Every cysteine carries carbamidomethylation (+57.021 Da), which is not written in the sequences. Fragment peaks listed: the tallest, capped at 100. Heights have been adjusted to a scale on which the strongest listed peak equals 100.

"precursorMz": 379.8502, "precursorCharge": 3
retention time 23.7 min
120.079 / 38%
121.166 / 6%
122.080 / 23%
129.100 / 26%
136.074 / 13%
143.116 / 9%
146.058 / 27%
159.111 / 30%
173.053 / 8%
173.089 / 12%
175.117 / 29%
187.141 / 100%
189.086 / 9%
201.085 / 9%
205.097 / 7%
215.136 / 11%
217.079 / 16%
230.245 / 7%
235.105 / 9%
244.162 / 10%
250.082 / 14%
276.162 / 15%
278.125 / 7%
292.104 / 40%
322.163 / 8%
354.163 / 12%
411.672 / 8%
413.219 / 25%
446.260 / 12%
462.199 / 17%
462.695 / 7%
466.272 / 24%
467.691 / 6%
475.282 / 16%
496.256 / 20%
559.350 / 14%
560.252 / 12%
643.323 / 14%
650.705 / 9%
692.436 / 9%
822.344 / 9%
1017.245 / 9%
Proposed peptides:
  TLTDFM[Oxidation]HTR, 0.99
Modified residues: oxidation on M6
Chemical formula: C48H76N14O16S
Matched intensity: 45%
Backbone bonds with an ion: 7 of 8
Fragment matches: {"175.12": "y1 +R", "276.16": "y2 +T", "413.22": "y3 +H", "560.25": "y4 +M[Oxidation]", "354.16": "y5^2 +F", "822.34": "y6 +D", "411.67": "y6^2", "462.20": "y7^2 +T", "215.14": "b2 +TL", "496.26": "y4-64", "643.32": "y5-64", "322.16": "y5-64^2", "187.14": "a2", "120.08": "imm(F)"}

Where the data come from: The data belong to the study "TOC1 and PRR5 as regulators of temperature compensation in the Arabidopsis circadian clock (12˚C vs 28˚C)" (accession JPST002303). Organism(s): Arabidopsis thaliana. Proteins were cut into peptides with trypsin. Mass spectrometer: Orbitrap Exploris 480. Fragmentation method: HCD.